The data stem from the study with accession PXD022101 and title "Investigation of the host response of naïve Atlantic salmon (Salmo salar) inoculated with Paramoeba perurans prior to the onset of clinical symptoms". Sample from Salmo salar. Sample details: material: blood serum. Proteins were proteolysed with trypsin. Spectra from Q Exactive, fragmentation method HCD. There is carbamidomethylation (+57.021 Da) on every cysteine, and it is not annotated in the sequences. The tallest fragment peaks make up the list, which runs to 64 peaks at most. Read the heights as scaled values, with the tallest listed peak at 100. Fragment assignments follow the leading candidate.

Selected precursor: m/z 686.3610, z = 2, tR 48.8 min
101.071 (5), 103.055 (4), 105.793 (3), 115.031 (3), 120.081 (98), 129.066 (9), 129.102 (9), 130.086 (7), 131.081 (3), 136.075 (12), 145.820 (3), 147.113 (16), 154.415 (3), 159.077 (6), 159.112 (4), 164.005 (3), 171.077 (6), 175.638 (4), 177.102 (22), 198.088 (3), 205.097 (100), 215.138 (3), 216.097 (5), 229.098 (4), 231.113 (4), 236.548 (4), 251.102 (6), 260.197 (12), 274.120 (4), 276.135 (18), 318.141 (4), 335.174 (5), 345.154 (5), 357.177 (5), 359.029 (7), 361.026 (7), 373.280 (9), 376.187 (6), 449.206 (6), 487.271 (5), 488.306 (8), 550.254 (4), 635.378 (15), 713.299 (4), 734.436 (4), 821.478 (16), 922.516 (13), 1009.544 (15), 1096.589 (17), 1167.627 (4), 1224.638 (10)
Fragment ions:
147.113	y1
260.197	y2
373.280	y3
488.306	y4
635.378	y5
734.436	y6
821.478	y7
922.516	y8
1009.544	y9
1096.589	y10
1167.627	y11
1224.638	y12
205.097	b2
276.135	b3
129.102	y1-18
130.086	y1-17
345.154	b4-18
177.102	a2
101.071	GA-28 internal
129.066	GA internal
131.081	AS-28 internal
159.077	AS internal
198.088	GAS-18 internal
216.097	GAS internal
376.187	FDI internal
120.081	imm(F)
Suggested sequence: FGASSTSVFDILK
How sure: 99%
Could also be: none in contention
PTMs: none; Chemical formula: C63H98N14O20; Monoisotopic mass: 1370.7082 Da; Precursor mass error: -0.5 ppm; Matched intensity: 79%; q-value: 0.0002; Source protein: Apolipoprotein B-100 (apoba, A0A1S3SQ44); Protein positions: 3297-3309; Organism: Salmo salar; Order not fixed by the main ion series: none